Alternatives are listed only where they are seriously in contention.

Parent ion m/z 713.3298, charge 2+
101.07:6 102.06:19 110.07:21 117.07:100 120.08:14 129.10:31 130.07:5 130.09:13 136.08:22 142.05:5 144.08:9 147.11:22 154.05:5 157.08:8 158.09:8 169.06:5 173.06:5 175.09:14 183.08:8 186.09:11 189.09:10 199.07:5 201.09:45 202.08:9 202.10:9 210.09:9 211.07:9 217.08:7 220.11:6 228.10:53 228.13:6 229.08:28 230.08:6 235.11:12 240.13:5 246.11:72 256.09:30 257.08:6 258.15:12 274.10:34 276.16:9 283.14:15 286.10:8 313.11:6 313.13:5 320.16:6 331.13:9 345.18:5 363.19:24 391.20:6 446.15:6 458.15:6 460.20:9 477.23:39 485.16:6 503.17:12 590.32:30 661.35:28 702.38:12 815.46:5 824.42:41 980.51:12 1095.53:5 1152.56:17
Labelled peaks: 147.11 y1 +K; 276.16 y2 +E; 363.19 y3 +S; 477.23 y4 +N; 590.32 y5 +L; 661.35 y6 +A; 824.42 y7 +Y; 980.51 y9 +GV; 1095.53 y10 +D; 1152.56 y11 +G; 274.10 b2 +[Carbamidomethyl]-SE; 331.13 b3 +G; 446.15 b4 +D; 503.17 b5 +G; 129.10 y1-H2O; 130.09 y1-NH3; 258.15 y2-H2O; 345.18 y3-H2O; 460.20 y4-NH3; 256.09 b2-H2O; 313.11 b3-H2O; 485.16 b5-H2O; 117.07 a1; 246.11 a2; 173.06 internal-GD; 189.09 internal-SE-CO; 199.07 internal-SE-H2O; 202.08 internal-NS; 217.08 internal-SE; 228.13 internal-LN; 230.08 internal-GDG; 235.11 internal-YA; 320.16 internal-GVY; 391.20 internal-GVYA; 102.06 immonium E; 136.08 immonium Y
Suggested sequence: [Carbamidomethyl]-SEGDGVYALNSEK, 0.45; SE[Carbamidomethyl]GDGVYALNSEK, 0.25
The site of the modification is ambiguous.
Observed mass: 1424.645 Da

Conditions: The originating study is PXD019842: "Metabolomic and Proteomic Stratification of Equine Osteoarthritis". The sample is from Equus caballus. Conditions of this sample: material: synovial fluid; extract: native (no depletion). Protease used: trypsin. The peptides were measured on Q Exactive.